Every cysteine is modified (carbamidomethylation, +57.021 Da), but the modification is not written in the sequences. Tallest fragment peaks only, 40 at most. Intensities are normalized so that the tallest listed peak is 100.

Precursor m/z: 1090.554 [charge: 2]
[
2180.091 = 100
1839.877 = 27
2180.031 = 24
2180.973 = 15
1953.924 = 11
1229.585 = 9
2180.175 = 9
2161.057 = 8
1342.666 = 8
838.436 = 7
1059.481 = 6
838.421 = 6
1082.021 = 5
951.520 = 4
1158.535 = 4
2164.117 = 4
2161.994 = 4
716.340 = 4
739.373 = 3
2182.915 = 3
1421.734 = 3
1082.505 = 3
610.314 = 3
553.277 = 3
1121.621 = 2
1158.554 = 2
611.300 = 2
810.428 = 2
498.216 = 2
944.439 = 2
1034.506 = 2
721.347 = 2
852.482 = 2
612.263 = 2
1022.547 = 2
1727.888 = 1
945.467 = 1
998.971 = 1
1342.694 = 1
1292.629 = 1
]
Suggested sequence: LLNPGDEVIAVDDLYGGTYR - 99%
Modifications: none
Theoretical neutral mass: 2179.0797 Da
Bonds covered: 11 of 19
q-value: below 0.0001
Order not shown by the fragments: P4-D6, D13-L14, G16-R20
Fragment matches: 553.277 is y5, 610.314 is b6, 716.340 is y6, 721.347 is b7-H2O, 739.373 is b7, 838.436 is b8, 944.439 is y8, 951.520 is b9, 1022.547 is b10, 1059.481 is y9, 1082.021 is prec-NH3++, 1121.621 is b11, 1158.535 is y10, 1229.585 is y11, 1342.666 is y12, 1839.877 is y17, 1953.924 is y18, 2180.091 is prec

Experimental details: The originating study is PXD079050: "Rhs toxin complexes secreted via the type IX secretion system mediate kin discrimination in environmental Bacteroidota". The sample was sourced from Chryseobacterium nematophagum. Recorded for this sample: material: culture supernatant (secreted proteins); time: overnight culture; extract: TCA precipitation. The protease here was trypsin. Instrument of acquisition: timsTOF HT.